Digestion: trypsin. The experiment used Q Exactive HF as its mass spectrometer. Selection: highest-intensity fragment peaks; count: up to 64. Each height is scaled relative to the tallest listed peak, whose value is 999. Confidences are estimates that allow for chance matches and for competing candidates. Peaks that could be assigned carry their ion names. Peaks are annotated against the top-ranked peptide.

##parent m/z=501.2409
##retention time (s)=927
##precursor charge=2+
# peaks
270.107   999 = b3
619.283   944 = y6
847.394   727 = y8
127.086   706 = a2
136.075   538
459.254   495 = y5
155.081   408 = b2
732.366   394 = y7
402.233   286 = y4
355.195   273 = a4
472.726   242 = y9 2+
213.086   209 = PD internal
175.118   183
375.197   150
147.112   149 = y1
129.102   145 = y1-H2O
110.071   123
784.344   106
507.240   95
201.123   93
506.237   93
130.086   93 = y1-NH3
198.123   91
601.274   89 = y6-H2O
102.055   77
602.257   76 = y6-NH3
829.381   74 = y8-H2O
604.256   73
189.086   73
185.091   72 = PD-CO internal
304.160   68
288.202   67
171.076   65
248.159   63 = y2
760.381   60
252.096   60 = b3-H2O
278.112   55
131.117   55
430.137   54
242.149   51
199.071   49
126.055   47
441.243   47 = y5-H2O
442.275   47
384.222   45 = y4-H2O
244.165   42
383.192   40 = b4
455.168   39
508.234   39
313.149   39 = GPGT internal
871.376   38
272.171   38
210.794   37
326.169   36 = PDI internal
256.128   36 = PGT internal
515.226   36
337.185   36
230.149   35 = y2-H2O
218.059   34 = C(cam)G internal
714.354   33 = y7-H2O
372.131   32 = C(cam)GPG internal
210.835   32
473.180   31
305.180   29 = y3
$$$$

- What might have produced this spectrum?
  GPDIC(cam)GPGTK (almost certain, 99%)

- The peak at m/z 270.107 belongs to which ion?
  m/z 270.107 is labelled b3, which refers to the first 3 residues (GPD), charge 1+.

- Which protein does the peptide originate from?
  Calreticulin (LOC116307343, A0A6P8J0L6, Actinia tenebrosa), residues 132 to 141.